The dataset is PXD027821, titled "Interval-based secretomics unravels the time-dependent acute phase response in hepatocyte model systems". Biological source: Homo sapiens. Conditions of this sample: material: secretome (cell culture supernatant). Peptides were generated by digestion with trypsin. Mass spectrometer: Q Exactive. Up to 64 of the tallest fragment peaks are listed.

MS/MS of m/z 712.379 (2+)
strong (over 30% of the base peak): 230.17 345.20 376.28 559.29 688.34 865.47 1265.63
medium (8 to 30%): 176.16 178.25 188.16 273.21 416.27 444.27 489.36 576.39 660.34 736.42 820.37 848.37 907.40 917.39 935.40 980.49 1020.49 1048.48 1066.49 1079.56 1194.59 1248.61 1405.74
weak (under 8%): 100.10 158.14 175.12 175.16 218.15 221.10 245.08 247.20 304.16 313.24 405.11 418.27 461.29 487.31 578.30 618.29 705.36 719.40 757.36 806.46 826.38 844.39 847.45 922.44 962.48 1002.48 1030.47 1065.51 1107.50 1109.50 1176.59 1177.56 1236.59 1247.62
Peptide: [TMT6plex]-DVDEC[Carbamidomethyl]SLK[TMT6plex] (confident)
PTMs: a TMT 6/10/11-plex tag on the N-terminus, carbamidomethylation on C5 and a TMT 6/10/11-plex tag on K8 | Bonds covered: 7 of 7 | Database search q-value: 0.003 | Source protein: Vitamin K-dependent protein S (PROS1, P07225) | Residues: 201-208 | Neutral mass: 1422.743 Da | Order not shown by the fragments: none
Assignments:
mz,ion
376.28,y1
489.36,y2
576.39,y3
736.42,y4
865.47,y5
980.49,y6
1079.56,y7
345.20,b1
444.27,b2
559.29,b3
688.34,b4
848.37,b5
935.40,b6
1048.48,b7
719.40,y4-NH3
847.45,y5-H2O
962.48,y6-H2O
917.39,b6-H2O
1030.47,b7-H2O
416.27,a2
660.34,a4
820.37,a5
907.40,a6
1020.49,a7
245.08,internal-DE
405.11,internal-DEC[Carbamidomethyl]
230.17,tag ion